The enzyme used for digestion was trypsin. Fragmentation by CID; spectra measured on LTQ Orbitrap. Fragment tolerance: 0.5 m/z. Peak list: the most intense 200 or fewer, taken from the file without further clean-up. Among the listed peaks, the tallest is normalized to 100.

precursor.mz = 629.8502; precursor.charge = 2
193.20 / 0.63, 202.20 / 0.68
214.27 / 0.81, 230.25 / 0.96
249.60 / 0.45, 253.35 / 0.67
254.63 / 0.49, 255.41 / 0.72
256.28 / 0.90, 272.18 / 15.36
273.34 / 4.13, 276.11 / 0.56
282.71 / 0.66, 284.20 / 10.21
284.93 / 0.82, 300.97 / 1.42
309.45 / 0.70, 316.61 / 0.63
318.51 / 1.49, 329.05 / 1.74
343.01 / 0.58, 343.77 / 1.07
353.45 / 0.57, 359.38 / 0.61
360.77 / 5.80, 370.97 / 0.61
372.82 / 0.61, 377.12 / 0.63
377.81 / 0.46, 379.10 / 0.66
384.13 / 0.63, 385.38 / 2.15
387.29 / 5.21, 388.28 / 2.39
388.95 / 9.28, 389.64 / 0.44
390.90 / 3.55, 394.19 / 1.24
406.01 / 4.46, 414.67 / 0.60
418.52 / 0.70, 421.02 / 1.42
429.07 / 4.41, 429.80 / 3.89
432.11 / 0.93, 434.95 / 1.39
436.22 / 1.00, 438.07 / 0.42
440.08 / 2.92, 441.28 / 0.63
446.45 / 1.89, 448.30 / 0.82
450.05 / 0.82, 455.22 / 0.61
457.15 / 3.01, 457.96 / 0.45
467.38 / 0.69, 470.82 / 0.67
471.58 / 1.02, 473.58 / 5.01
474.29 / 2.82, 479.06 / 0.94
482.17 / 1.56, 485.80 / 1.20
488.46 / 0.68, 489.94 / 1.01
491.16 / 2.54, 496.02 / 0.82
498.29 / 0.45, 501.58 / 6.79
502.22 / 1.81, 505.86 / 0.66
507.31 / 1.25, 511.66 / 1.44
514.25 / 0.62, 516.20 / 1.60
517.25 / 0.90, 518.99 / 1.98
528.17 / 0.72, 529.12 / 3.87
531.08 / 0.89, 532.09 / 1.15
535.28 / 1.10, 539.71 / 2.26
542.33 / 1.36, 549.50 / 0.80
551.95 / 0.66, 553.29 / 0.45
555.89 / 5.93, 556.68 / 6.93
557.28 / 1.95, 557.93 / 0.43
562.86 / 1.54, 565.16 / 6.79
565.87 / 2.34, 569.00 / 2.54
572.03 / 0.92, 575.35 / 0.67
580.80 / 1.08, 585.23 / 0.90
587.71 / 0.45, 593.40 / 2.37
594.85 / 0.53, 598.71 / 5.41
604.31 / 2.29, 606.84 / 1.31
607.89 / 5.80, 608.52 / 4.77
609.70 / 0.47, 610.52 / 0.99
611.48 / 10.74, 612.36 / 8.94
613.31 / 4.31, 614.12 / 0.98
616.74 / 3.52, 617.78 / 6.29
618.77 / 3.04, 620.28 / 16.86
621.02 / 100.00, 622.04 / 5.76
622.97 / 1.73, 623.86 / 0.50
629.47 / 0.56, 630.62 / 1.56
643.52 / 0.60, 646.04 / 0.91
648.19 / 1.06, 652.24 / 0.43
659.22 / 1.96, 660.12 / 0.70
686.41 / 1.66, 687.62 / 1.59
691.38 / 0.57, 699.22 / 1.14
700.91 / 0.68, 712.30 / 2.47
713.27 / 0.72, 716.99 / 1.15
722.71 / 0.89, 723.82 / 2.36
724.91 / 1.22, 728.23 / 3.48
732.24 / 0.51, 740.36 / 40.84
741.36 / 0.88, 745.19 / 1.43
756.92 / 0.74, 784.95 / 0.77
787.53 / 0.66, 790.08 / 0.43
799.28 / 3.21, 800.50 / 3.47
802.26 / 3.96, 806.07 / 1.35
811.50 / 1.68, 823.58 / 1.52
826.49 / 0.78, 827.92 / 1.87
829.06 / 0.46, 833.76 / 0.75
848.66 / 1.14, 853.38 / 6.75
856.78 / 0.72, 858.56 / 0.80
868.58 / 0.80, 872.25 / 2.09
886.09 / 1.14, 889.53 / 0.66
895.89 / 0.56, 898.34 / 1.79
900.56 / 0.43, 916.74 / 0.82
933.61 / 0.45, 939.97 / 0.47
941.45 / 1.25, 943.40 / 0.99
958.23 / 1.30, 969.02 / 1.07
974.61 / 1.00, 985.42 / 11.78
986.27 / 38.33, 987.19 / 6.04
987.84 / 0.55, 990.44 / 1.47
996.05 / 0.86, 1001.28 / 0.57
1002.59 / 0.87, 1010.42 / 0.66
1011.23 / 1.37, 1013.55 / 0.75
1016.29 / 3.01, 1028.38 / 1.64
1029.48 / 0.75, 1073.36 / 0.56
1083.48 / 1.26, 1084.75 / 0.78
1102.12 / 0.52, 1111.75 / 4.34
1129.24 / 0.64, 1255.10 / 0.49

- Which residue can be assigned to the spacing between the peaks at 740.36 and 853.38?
  The residue matching the gap of 113.02 is leucine or isoleucine (L/I), residue mass 113.08.

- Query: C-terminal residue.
  K = lysine.

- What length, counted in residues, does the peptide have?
  12 residues long.

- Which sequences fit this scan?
  #1 QGGYIPSVRPGK (confident)

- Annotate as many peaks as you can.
  - parent-H2O++, 621.02
- y7, 740.36
- b4-NH3, 388.95
- y8, 853.38
- b4, 406.01
- b8, 802.26
- y4, 457.15
- y4-NH3, 440.08
- a5, 491.16
- y11++, 565.87
- y7 isotope, 741.36
- y4-NH3 isotope, 441.28
- y4 isotope, 457.96

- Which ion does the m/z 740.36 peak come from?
  The ion y7 gives the peak at m/z 740.36; it corresponds to the last 7 residues (PSVRPGK), charge 1+.

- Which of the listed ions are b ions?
  b4 and b8.

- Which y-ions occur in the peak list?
  y4, y7, y8 and y11.